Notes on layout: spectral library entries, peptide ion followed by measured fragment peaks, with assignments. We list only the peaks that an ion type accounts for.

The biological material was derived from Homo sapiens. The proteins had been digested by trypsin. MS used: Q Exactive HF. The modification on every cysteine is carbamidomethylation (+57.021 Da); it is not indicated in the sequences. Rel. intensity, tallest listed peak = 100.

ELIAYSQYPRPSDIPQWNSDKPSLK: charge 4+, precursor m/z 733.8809
215.14[100] <a2>; 216.10[8] <int. SQ>; 225.12[29] <b2-H2O>; 226.12[21] <int. PQ>; 243.13[18] <b2>; 260.20[5] <y2>; 338.21[16] <b3-H2O>; 409.24[5] <b4-H2O>; 444.28[35] <y4>; 529.27[5] <y9-NH3²⁺>
553.28[10] <int. PRPSD>; 572.38[19] <y5>; 650.34[17] <y11²⁺>; 666.36[6] <int. PRPSDI>; 687.40[6] <y6>; 774.44[23] <y7>; 871.45[5] <y8-NH3>; 888.48[23] <y8>; 983.02[9] <y17²⁺>; 1074.56[25] <y9>
1172.09[8] <y20²⁺>; 1185.59[7] <y10-NH3>; 1202.61[8] <y10>; 1300.66[6] <b11-H2O>
Chance of being right: 99%